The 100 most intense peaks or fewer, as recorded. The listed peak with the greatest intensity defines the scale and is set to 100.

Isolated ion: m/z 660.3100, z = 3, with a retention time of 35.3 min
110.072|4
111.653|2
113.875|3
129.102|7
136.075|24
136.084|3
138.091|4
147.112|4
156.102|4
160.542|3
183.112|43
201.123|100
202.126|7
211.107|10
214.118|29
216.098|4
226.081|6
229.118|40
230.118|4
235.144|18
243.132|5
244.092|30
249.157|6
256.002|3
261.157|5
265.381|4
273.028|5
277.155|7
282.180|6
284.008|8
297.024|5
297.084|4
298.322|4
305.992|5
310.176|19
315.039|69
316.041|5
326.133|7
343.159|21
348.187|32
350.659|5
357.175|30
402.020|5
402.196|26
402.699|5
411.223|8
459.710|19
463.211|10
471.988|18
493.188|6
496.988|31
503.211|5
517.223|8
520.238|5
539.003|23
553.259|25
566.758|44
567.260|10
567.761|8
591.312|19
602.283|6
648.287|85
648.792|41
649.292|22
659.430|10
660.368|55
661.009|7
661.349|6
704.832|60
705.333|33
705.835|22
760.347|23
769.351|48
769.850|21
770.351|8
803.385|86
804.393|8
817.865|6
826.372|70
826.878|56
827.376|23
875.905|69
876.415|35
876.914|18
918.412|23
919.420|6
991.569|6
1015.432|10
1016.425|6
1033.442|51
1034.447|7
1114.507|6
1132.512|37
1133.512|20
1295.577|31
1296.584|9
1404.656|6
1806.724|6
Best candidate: EVVNELYVDDPDKDSGGK
Match confidence: 99%
Elemental formula: C84H131N21O34; Theoretical neutral mass: 1977.9167 Da; Share of listed intensity explained: 78%; Bonds covered: 14 of 17; Neutral mass: 1977.908 Da; Residues whose order the peaks leave open: E1-V2, P11-D12
Ion assignments: y1+ = 147.112 | y3+ = 261.157 | y4+ = 348.187 | y5+ = 463.211 | y6+ = 591.312 | y8+ = 803.385 | y8++ = 402.196 | y9+ = 918.412 | y9++ = 459.710 | y10+ = 1033.442 | y10++ = 517.223 | y11+ = 1132.512 | y11++ = 566.758 | y12+ = 1295.577 | y12++ = 648.287 | y13++ = 704.832 | y14++ = 769.351 | y15++ = 826.372 | y16++ = 875.905 | b2+ = 229.118 | y1-H2O+ = 129.102 | y10-H2O+ = 1015.432 | y11-H2O+ = 1114.507 | y14-H2O++ = 760.347 | y15-NH3++ = 817.865 | b2-H2O+ = 211.107 | b3-H2O+ = 310.176 | b5-H2O+ = 553.259 | a2+ = 201.123 | internal-VN = 214.118 | internal-NE-CO = 216.098 | internal-NE-H2O = 226.081 | internal-EL = 243.132 | internal-NE = 244.092 | internal-LY-CO = 249.157 | internal-LY = 277.155 | internal-VNE = 343.159 | internal-NEL = 357.175 | internal-YVDD = 493.188 | internal-NELY = 520.238 | imm. Y = 136.075 | a2+ M+1 = 202.126 | y8++ M+1 = 402.699 | y11++ M+1 = 567.260 | y11++ M+2 = 567.761 | y12++ M+1 = 648.792 | y12++ M+2 = 649.292 | y13++ M+1 = 705.333 | y13++ M+2 = 705.835 | y14++ M+1 = 769.850 | y14++ M+2 = 770.351 | y8+ M+1 = 804.393 | y15++ M+1 = 826.878 | y15++ M+2 = 827.376 | y16++ M+1 = 876.415 | y16++ M+2 = 876.914 | y9+ M+1 = 919.420 | y10+ M+1 = 1034.447 | y11+ M+1 = 1133.512 | y12+ M+1 = 1296.584

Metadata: Organism(s): Homo sapiens. Which fragmentation method? HCD.